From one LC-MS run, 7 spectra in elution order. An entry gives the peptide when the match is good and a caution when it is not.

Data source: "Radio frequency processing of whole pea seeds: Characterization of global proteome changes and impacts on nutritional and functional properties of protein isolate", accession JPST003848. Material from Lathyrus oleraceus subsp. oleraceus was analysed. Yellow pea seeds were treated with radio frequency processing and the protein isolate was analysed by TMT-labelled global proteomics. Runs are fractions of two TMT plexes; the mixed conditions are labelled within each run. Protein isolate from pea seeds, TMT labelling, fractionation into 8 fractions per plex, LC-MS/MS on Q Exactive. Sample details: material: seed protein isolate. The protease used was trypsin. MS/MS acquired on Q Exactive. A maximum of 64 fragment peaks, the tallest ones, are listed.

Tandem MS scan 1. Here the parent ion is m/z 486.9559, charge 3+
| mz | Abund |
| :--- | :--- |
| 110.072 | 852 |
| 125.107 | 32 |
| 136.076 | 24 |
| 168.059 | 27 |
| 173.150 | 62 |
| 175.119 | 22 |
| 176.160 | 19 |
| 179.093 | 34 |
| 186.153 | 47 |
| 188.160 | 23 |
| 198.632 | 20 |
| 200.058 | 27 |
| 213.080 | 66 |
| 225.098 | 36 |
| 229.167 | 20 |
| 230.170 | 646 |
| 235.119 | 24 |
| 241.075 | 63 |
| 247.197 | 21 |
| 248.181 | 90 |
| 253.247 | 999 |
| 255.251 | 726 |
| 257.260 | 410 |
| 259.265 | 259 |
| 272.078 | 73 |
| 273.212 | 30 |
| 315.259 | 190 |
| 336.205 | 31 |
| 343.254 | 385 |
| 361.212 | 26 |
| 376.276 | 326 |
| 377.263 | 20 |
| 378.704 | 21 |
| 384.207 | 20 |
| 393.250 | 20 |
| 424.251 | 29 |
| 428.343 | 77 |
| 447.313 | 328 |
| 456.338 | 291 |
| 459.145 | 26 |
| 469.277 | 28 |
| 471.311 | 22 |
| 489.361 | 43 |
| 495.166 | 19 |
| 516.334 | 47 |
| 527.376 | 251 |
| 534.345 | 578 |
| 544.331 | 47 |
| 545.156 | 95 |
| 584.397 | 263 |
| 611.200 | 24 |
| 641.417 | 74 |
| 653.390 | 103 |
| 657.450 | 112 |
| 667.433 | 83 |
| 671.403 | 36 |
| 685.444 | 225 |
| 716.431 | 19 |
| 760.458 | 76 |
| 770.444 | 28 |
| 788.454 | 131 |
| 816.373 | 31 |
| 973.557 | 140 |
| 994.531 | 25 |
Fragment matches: 376.276 [y1], 447.313 [y2], 534.345 [y3], 671.403 [y4], 336.205 [y4^2+], 343.254 [b1], 456.338 [b2], 527.376 [b3], 584.397 [b4], 685.444 [b5], 788.454 [b6], 516.334 [y3-H2O], 653.390 [y4-H2O], 378.704 [y5-H2O^2+], 667.433 [b5-H2O], 770.444 [b6-H2O], 994.531 [b8-H2O], 315.259 [a1], 428.343 [a2], 657.450 [a5], 760.458 [a6], 213.080 [int. CH-CO], 225.098 [int. HS], 241.075 [int. CH], 110.072 [imm. H], 230.170 [intact tag]
Sequences that fit: {"[+229.1629]-IIAGTCHSAK[+229.1629]": "90%"}
Precursor neutral mass: 1457.846 Da

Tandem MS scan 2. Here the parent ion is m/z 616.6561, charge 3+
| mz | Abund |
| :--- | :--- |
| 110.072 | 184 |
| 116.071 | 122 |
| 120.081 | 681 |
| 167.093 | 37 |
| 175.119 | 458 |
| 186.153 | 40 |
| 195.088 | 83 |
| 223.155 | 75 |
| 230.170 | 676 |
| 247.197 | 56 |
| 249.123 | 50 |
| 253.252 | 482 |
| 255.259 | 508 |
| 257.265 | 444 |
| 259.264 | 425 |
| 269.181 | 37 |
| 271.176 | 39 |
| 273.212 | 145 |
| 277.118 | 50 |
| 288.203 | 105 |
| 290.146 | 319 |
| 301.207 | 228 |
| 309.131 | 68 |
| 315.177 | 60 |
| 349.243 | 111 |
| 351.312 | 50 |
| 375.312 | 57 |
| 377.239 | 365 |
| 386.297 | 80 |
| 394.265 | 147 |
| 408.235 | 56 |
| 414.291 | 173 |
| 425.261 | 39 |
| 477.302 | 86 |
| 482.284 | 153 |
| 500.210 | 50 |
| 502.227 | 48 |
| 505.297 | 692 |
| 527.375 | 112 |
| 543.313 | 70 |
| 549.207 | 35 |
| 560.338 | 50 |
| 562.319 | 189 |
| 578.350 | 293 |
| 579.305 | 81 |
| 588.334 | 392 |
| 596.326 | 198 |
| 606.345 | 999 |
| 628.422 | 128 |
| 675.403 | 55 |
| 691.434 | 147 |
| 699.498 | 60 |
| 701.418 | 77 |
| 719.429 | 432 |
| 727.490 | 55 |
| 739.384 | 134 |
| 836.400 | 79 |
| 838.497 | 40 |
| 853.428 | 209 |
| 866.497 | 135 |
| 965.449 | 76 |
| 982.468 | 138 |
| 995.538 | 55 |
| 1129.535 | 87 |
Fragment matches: 175.119 [y1], 288.203 [y2], 425.261 [y3], 482.284 [y4], 596.326 [y5], 739.384 [y6], 853.428 [y7], 982.468 [y8], 1129.535 [y9], 377.239 [b1], 505.297 [b2], 606.345 [b3], 719.429 [b4], 866.497 [b5], 995.538 [b6], 271.176 [y2-NH3], 408.235 [y3-NH3], 579.305 [y5-NH3], 836.400 [y7-NH3], 965.449 [y8-NH3], 588.334 [b3-H2O], 701.418 [b4-H2O], 349.243 [a1], 477.302 [a2], 578.350 [a3], 691.434 [a4], 838.497 [a5], 167.093 [int. GH-CO], 195.088 [int. GH], 249.123 [int. FE-CO], 277.118 [int. FE], 309.131 [int. NGH], 110.072 [imm. H], 120.081 [imm. F], 230.170 [intact tag]
Sequences that fit: {"[TMT6plex]-FQTLFENE[Methyl]NGHIR": "90%"}
Mass error: -3.5 ppm
Precursor neutral mass: 1846.946 Da

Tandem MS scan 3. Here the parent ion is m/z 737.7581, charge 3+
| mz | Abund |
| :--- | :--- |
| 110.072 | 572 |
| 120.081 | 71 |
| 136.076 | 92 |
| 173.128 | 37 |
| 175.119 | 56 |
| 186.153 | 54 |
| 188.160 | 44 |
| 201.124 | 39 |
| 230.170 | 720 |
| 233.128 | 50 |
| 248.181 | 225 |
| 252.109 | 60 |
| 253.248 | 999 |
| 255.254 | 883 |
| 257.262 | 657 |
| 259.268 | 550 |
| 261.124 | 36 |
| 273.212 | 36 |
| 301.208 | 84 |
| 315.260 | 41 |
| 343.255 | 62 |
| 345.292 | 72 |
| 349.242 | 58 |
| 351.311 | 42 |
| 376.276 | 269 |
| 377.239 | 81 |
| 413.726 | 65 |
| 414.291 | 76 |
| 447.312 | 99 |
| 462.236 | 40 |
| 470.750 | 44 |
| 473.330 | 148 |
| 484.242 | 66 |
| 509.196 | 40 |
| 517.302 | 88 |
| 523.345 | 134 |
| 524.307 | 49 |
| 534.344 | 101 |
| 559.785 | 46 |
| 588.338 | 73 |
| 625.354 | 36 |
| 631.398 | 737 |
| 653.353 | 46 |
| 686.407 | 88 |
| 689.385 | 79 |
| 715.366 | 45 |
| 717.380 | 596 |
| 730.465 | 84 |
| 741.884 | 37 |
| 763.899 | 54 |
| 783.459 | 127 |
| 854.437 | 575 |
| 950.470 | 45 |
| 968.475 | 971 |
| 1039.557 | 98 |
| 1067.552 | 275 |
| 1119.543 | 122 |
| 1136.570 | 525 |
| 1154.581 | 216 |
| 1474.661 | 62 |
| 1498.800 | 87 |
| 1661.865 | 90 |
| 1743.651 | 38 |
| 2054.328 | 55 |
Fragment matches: 376.276 [y1], 447.312 [y2], 534.344 [y3], 631.398 [y4], 730.465 [y5], 301.208 [b1], 414.291 [b2], 517.302 [b3], 588.338 [b4], 717.380 [b5], 854.437 [b6], 968.475 [b7], 1067.552 [b8], 1154.581 [b9], 950.470 [b7-H2O], 1136.570 [b9-H2O], 273.212 [a1], 689.385 [a5], 1039.557 [a8], 173.128 [int. SL-CO], 201.124 [int. SL], 252.109 [int. HN], 110.072 [imm. H], 230.170 [intact tag]
Sequences that fit: {"[+229.1629]-ALCAEHNVSLLTVPSAK[+229.1629]": "90%"}
Precursor neutral mass: 2210.252 Da

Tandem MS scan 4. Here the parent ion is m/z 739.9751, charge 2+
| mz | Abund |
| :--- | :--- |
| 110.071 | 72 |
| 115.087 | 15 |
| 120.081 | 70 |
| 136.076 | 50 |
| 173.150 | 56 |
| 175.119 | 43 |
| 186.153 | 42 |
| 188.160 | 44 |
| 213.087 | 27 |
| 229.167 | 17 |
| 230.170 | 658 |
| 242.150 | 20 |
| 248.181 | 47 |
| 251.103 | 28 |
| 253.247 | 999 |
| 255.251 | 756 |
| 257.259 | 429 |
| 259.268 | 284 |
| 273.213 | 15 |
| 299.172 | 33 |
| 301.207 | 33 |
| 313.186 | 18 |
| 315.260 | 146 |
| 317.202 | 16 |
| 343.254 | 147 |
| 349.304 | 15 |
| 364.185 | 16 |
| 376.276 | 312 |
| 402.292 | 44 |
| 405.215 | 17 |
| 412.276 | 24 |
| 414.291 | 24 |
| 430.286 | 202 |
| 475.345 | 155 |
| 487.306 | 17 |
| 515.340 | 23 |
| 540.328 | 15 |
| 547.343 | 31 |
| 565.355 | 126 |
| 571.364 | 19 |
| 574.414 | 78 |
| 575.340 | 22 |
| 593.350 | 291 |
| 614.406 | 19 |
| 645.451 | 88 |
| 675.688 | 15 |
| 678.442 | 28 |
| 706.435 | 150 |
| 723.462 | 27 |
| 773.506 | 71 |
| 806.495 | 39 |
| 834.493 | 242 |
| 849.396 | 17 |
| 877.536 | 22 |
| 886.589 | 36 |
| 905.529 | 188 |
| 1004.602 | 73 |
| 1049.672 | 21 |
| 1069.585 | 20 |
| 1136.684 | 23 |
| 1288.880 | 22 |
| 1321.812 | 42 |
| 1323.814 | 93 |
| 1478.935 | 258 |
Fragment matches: 376.276 [y1], 475.345 [y2], 773.506 [y5], 886.589 [y6], 1136.684 [y8], 343.254 [b1], 430.286 [b2], 593.350 [b3], 706.435 [b4], 1004.602 [b7], 412.276 [b2-H2O], 575.340 [b3-H2O], 315.260 [a1], 402.292 [a2], 565.355 [a3], 678.442 [a4], 1478.935 [p], 299.172 [int. INA], 364.185 [int. SYI], 136.076 [imm. Y], 230.170 [intact tag]
Sequences that fit: {"[TMT6plex]-ISYINAIVK[TMT6plex]": "75%"}
Precursor neutral mass: 1477.936 Da

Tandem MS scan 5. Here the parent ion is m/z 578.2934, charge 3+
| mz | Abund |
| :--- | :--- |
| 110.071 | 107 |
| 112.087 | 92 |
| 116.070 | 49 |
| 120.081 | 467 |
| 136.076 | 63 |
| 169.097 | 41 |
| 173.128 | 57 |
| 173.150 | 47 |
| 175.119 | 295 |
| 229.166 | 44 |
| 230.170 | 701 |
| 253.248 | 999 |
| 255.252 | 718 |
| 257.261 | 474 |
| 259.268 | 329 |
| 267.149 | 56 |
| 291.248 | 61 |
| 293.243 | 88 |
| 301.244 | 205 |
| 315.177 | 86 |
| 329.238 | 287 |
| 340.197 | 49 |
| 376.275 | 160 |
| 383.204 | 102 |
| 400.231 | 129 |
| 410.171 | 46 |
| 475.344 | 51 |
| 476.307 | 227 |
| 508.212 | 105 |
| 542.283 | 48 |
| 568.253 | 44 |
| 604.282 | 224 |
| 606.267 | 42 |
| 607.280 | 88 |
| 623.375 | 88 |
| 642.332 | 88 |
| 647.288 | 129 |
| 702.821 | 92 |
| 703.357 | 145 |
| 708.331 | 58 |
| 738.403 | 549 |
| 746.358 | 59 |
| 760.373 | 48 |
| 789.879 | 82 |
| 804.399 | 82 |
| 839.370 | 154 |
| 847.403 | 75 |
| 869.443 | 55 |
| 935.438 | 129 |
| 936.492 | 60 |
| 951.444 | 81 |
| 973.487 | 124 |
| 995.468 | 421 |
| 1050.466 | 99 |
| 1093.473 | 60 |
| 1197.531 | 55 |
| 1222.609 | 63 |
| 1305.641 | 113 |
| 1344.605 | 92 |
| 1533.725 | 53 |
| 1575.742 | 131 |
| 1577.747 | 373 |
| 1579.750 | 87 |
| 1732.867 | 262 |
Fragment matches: -
Sequences that fit: no reliable match
Precursor neutral mass: 1731.858 Da

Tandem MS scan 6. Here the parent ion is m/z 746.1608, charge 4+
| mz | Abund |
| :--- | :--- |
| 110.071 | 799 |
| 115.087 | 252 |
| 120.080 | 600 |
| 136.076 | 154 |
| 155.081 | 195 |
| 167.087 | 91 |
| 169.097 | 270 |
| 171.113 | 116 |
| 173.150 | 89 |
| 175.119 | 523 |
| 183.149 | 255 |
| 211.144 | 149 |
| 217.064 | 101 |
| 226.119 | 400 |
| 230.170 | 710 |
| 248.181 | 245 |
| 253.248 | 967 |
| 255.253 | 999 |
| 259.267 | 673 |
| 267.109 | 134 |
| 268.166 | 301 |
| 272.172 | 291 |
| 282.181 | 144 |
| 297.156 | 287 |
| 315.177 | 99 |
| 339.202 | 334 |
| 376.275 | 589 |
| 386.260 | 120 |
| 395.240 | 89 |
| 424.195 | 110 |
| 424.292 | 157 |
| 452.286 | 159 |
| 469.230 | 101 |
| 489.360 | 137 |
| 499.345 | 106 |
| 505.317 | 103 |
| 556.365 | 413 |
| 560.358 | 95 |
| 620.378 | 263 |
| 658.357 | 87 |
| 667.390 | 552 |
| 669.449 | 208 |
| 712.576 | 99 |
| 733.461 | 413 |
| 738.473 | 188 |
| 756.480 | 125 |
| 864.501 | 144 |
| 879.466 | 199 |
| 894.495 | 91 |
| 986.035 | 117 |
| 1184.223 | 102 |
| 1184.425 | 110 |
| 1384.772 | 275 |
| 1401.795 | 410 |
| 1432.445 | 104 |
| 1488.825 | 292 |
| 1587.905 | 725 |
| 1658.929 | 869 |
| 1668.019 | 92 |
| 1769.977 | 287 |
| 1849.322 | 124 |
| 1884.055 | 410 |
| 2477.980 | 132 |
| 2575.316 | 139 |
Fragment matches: 175.119 [y1], 667.390 [y5], 879.466 [y7], 1401.795 [y12], 1488.825 [y13], 1587.905 [y14], 1658.929 [y15], 1884.055 [y17], 986.035 [y18^2+], 211.144 [b2], 452.286 [b5], 620.378 [b7], 733.461 [b8], 864.501 [b9], 424.195 [y3-NH3], 1384.772 [y12-NH3], 1769.977 [y16-NH3], 183.149 [a2], 424.292 [a5], 226.119 [int. GAP], 268.166 [int. PLG], 282.181 [int. PAL], 297.156 [int. PQA], 339.202 [int. PLGA], 110.071 [imm. H]
Sequences that fit: {"LPLGAPALMM[Oxidation]SPQAVSPGLVRPDLLHER": "85%", "LPLGAPALM[Oxidation]MSPQAVSPGLVRPDLLHER": "5%"}
Too few site-determining ions to place the modification firmly.
Mass error: +5.0 ppm
Protein match: Oil body-associated protein 2A (KIW84_015179, A0A9D5BQ22)
Precursor neutral mass: 2980.614 Da

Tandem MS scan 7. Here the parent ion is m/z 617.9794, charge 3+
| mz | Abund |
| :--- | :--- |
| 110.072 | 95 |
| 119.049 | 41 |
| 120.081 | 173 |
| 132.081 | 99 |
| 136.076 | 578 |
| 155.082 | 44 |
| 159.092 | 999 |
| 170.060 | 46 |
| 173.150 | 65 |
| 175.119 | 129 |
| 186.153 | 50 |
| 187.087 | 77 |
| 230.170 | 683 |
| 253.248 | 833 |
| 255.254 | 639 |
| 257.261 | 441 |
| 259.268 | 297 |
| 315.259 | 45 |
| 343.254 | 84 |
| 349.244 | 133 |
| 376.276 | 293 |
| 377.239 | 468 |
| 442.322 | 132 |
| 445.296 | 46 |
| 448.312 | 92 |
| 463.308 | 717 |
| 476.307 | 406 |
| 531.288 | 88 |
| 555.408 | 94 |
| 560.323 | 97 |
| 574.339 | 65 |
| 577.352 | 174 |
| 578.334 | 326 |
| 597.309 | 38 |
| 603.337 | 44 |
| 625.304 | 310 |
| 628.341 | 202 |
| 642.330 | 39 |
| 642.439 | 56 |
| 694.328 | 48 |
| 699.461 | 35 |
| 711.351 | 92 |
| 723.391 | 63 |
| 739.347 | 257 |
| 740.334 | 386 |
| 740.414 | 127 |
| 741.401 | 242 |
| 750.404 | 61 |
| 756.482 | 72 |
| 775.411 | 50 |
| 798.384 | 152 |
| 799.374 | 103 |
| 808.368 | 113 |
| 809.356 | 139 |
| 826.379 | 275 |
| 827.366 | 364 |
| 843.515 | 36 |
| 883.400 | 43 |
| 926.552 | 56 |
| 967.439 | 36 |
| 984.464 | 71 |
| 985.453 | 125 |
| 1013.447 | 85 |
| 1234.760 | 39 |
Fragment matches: 376.276 [y1], 463.308 [y2], 577.352 [y3], 740.414 [y4], 377.239 [b1], 476.307 [b2], 625.304 [b3], 740.334 [b4], 827.366 [b5], 1013.447 [b6], 445.296 [y2-H2O], 560.323 [y3-NH3], 723.391 [y4-NH3], 809.356 [b5-H2O], 349.244 [a1], 448.312 [a2], 597.309 [a3], 799.374 [a5], 985.453 [a6], 120.081 [imm. F], 136.076 [imm. Y], 159.092 [imm. W], 230.170 [intact tag]
Sequences that fit: {"[+229.1629]-FVC[+45.9877]N[+0.9840]SWVYNSK[+229.1629]": "65%", "[+229.1629]-FVC[+45.9877]NSWVYN[+0.9840]SK[+229.1629]": "15%"}
Too few site-determining ions to place the modification firmly.
Precursor neutral mass: 1850.916 Da